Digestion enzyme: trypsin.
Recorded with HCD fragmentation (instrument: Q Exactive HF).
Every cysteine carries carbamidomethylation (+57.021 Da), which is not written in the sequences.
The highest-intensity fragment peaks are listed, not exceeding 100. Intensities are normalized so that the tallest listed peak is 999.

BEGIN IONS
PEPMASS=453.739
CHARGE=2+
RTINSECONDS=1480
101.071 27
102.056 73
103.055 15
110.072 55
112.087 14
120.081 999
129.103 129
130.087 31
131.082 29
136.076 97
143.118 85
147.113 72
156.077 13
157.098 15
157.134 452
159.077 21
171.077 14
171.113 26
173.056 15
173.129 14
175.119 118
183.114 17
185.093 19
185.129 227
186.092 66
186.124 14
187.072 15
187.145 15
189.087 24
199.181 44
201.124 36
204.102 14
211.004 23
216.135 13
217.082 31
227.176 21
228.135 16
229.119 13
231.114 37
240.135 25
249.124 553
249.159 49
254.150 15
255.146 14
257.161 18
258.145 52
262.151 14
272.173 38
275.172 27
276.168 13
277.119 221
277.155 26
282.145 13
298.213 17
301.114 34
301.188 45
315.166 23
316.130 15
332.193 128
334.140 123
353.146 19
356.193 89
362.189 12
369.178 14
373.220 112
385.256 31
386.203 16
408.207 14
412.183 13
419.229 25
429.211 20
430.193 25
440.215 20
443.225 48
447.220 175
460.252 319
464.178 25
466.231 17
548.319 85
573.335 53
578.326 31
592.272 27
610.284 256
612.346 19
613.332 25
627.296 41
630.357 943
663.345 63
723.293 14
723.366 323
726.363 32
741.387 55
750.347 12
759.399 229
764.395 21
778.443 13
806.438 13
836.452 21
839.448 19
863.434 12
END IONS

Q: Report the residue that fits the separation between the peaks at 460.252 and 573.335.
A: The two peaks differ by 113.083; this matches leucine or isoleucine (L/I), residue mass 113.084.

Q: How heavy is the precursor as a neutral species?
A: The neutral mass is 905.463 Da, from (m/z − 1.00728) × 2.

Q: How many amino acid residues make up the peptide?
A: Length: 8 residues.

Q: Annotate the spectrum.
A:
  120.081 F immonium
  630.357 y6
  249.124 a2
  460.252 y4
  759.399 y7
  277.119 b2
  447.220 b4
  334.140 b3
  175.119 y1
  373.220 y3
  356.193 y3-NH3
  143.118 int. GI-CO
  102.056 E immonium
  741.387 y7-H2O
  573.335 y5
  258.145 int. GIS
  443.225 y4-NH3
  201.124 int. IS
  171.113 int. GI
  419.229 a4
  613.332 y6-NH3
  240.135 int. GIS-H2O
  159.077 int. EG-CO
  429.211 b4-H2O
  612.346 y6-H2O
  185.093 int. SP
  183.114 int. IS-H2O
  157.098 int. SP-CO
  316.130 b3-H2O
  187.072 int. EG
  173.129 int. IS-CO
  112.087 R-NH3 immonium
  276.168 y2

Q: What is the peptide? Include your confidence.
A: FEGISPTR 99%
Likely interfering peptide: ALLYDGQK, 2+, precursor 454.25. Ions: y1 147.113, b2 185.129, y2 275.172, b3 298.213, y3 332.193, y5 610.284, y6 723.366, y7 836.452